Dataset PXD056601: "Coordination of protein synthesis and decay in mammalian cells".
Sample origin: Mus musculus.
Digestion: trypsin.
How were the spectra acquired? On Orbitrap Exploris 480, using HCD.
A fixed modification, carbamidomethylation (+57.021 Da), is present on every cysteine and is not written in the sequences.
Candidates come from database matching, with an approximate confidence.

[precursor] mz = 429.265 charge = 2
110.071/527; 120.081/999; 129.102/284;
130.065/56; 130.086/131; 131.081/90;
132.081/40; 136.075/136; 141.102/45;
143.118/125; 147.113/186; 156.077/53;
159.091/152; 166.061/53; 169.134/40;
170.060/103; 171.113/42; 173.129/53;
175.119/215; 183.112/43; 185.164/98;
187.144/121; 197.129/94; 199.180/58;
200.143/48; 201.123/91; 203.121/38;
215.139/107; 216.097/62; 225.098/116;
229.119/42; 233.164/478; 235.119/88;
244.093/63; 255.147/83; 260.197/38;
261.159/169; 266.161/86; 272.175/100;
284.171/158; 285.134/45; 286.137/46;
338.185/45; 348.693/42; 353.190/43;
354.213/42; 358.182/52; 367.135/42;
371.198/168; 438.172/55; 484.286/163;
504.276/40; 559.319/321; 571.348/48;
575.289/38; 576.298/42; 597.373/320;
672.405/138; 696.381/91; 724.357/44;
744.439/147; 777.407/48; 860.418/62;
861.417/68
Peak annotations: 147.113 y1, 284.171 y2, 371.198 y3, 484.286 y4, 597.373 y5, 744.439 y6, 261.159 b2, 129.102 y1-H2O, 130.086 y1-NH3, 266.161 y2-H2O, 353.190 y3-H2O, 233.164 a2, 173.129 int(LS-CO), 183.112 int(LS-H2O), 201.123 int(LS), 225.098 int(SH), 110.071 H immonium, 120.081 F immonium
Interpretation: LFLLSHK (0.99)
Modified residues: none | Theoretical neutral mass: 856.5171 Da | Cleavages seen: 6 of 6 | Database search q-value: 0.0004 | Taxon: Mus musculus